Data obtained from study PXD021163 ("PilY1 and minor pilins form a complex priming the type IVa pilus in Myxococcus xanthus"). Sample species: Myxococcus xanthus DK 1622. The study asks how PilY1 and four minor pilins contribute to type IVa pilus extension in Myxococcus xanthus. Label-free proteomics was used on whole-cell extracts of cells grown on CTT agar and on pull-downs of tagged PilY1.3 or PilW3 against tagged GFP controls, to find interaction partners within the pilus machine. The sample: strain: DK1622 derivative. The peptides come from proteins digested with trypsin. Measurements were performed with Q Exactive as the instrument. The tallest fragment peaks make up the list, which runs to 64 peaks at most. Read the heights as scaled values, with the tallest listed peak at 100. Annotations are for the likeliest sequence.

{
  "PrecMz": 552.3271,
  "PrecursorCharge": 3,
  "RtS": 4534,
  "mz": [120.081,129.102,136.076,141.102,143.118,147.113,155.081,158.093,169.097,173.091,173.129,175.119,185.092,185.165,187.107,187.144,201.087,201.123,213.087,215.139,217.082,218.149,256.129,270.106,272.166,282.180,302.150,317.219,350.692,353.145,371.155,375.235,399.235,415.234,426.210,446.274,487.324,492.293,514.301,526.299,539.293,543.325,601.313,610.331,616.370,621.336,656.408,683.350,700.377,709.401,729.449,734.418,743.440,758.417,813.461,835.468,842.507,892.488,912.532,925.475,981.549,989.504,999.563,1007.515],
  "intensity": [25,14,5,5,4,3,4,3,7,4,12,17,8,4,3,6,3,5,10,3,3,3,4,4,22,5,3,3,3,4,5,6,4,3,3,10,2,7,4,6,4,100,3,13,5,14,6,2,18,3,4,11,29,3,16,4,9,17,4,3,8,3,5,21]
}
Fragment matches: y1 +R = 175.119, y3 +SL = 375.235, y4 +A = 446.274, y5 +P = 543.325, y5^2 = 272.166, y6 +I = 656.408, y7 +S = 743.440, y8 +V = 842.507, b4 = 399.235, b7 +PGF = 700.377, b7^2 = 350.692, b8 +L = 813.461, b9 +V = 912.532, b10 +S = 999.563, y1-17 = 158.093, y5-17 = 526.299, b7-17 = 683.350, b10-18 = 981.549, int(PA-28) = 141.102, int(PG) = 155.081, int(PA) = 169.097, int(SI-28) = 173.129, int(VS) = 187.107, int(SI) = 201.123, int(PAS) = 256.129, int(IPA) = 282.180, int(PGF) = 302.150, int(PGFL) = 415.234, int(PGFLV) = 514.301, imm(F) = 120.081
Assignment: VKGNPGFLVSIPASLR
Chance of being right: 99%
Next best: -
Modifications: none
Chemical formula: C76H127N21O20
Calculated mass: 1653.9566 Da
Matched intensity: 63%
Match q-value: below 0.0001
From protein: Phosphotransferase (MXAN_2042, Q1DAQ2)
Neutral mass: 1653.959 Da